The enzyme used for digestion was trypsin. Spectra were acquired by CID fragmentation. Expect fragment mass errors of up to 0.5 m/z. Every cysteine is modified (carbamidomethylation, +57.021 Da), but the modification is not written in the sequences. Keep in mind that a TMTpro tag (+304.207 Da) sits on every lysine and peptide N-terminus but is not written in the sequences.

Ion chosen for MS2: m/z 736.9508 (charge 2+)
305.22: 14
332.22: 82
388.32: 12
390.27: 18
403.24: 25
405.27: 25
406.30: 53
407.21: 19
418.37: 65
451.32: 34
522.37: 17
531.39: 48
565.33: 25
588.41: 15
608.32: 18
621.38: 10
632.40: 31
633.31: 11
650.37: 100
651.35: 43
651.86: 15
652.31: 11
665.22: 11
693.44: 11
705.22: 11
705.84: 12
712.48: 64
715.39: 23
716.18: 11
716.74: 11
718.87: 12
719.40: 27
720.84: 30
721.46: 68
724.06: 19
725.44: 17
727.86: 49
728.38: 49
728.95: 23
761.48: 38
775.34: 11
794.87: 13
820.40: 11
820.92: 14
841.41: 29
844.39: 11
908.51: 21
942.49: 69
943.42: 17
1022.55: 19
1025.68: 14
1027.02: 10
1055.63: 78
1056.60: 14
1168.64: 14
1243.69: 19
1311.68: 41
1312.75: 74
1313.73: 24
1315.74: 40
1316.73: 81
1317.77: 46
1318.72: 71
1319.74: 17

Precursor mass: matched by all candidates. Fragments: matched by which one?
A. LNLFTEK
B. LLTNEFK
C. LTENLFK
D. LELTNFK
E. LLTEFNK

LLTEFNK, listed as E. Totals of matched b and y ions: 4 for A, 9 for B, 4 for C, 7 for D and 12 for E.

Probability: 0.99
What each peak is:
  451.32 y1
  565.33 y2
  712.48 y3
  841.41 y4
  942.49 y5
  1055.63 y6
  418.37 b1
  531.39 b2
  632.40 b3
  761.48 b4
  908.51 b5
  1022.55 b6
  390.27 a1
  727.86 precursor-H2O²⁺
  633.31 b3 13C
  943.42 y5 13C
  1056.60 y6 13C